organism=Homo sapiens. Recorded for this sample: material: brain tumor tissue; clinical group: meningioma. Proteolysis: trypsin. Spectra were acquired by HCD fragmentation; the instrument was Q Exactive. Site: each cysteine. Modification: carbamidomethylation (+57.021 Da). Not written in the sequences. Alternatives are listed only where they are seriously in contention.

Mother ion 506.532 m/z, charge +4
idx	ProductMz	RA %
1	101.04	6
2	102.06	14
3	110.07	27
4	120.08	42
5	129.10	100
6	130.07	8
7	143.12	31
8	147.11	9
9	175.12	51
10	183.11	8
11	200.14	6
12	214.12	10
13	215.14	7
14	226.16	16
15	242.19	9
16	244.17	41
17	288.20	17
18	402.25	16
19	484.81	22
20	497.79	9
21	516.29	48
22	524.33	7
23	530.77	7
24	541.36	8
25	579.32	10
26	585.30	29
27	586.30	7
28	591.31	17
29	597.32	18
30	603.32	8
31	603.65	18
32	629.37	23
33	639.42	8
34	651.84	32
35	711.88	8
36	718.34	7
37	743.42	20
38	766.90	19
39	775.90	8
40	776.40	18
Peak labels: 175.12 y1+ +R | 288.20 y2+ +I | 402.25 y3+ +N | 516.29 y4+ +N | 629.37 y5+ +L | 743.42 y6+ +N | 242.19 b2+ +IK | 585.30 b5+ +NND | 591.31 b10++ | 102.06 E immonium
Peptide call: IKNNDPKLEEVNLNNIR
ID confidence: firm, 99%
Mods: none; Elemental formula: C86H147N27O29; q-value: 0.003; Source protein: Tropomodulin-1 (TMOD1, P28289); Precursor neutral mass: 2022.099 Da; Order not fixed by the main ion series: I1-K2, N3-D5, P6-E10